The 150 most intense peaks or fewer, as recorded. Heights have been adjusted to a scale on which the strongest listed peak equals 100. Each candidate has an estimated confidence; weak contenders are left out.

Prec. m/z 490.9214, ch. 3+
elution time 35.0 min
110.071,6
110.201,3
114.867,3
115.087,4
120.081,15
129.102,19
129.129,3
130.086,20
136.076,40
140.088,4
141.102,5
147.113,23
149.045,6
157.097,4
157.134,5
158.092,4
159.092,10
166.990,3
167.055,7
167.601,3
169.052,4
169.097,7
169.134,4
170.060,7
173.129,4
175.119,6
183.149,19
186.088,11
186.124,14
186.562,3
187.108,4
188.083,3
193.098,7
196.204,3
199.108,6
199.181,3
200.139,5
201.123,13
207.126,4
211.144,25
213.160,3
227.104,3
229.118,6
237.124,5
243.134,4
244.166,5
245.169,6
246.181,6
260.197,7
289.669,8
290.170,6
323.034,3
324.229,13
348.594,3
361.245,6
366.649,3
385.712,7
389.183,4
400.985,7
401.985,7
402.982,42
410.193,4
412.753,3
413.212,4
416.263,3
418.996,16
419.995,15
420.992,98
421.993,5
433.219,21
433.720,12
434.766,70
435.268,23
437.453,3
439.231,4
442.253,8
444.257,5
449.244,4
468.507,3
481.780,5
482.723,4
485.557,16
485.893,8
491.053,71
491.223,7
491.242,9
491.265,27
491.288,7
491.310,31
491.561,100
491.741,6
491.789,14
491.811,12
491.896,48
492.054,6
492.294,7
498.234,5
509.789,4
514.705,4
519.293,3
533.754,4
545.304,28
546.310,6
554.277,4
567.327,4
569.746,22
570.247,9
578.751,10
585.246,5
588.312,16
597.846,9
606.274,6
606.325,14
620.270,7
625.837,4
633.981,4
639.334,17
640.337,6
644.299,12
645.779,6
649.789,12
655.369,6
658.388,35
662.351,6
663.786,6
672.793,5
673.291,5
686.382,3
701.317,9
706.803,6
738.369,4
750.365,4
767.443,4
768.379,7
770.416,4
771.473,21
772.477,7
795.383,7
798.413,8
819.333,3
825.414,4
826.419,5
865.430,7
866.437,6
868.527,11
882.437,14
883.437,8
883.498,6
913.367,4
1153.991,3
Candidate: GYK[+57.0215]LSPEDYTLK, 70%
Precursor neutral mass: 1469.742 Da
Identified fragments: 129.102 = y1-H2O | 130.086 = y1-NH3 | 136.076 = imm. Y | 147.113 = y1 | 193.098 = a2 | 260.197 = y2 | 361.245 = y3 | 389.183 = b3-NH3 | 433.219 = y7(2+) | 433.720 = y7(2+)+i | 519.293 = b4 | 588.312 = b5-H2O | 606.325 = b5 | 625.837 = y10(2+) | 639.334 = y5 | 640.337 = y5+i | 750.365 = y6-H2O | 768.379 = y6 | 865.430 = y7 | 866.437 = y7+i

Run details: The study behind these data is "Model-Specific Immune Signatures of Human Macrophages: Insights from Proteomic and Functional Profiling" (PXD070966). In terms of species, the sample is from Homo sapiens. Recorded for this sample: material: PBMC-derived macrophages; treatment: untreated; time: 48 h; medium: RPMI-1640 with 5% human serum and M-CSF. Protease for the digest: trypsin. Instrument used: Orbitrap Exploris 480. Fragmentation used: HCD.